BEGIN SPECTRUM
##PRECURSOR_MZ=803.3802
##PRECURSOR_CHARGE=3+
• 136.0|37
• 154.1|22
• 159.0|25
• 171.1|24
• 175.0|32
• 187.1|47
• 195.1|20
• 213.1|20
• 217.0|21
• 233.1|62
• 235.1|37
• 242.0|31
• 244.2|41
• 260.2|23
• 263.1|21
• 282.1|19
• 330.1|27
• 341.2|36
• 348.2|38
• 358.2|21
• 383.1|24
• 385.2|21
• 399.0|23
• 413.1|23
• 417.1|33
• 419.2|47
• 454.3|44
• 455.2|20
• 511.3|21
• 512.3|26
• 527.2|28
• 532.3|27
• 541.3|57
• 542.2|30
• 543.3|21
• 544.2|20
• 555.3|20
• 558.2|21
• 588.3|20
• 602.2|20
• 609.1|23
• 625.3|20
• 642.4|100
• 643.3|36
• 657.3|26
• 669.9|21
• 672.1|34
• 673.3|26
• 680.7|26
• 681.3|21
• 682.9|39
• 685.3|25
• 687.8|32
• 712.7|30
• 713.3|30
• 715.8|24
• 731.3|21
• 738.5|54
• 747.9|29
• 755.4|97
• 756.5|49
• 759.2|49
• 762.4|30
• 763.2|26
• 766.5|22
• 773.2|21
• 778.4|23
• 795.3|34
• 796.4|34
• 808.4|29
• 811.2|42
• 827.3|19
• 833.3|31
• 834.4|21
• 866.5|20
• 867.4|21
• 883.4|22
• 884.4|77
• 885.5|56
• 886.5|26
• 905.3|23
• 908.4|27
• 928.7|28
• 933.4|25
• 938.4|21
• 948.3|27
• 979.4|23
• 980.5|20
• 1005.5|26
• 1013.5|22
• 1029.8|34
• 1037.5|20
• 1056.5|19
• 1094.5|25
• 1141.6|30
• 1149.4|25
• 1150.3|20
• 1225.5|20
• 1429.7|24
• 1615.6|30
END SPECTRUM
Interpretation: FDPYSAIGEGDDSGIEITSGHIK, high
Mods: none | Monoisotopic mass: 2407.1179 Da | Precursor error: +0.3 ppm | Intensity explained: 26% | Cleavages seen: 11 of 22 | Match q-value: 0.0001 | Organism: Trichodesmium erythraeum
Peak annotations: 642.4 [y6], 755.4 [y7], 884.4 [y8], 541.3 [y5], 885.5 [y8 isotope], 756.5 [y7 isotope], 454.3 [y4], 136.0 [Y immonium], 235.1 [a2], 643.3 [y6 isotope], 1141.6 [y11], 808.4 [y16++], 260.2 [y2], 681.3 [b6], 263.1 [b2], 625.3 [y6-NH3 or b12-H2O++], 1037.5 [b10], 866.5 [y8-H2O], 827.3 [b16++]

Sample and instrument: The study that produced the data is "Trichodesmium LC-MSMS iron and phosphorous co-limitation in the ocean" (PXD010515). The sample material stems from Trichodesmium erythraeum IMS101. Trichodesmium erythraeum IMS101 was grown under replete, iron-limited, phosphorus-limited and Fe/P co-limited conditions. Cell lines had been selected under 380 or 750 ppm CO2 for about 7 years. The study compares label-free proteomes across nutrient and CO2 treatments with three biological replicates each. Sample details: strain: IMS101. Proteolysis: trypsin. Instrument used: Orbitrap Fusion. Fragment m/z values are accurate only to about 0.5.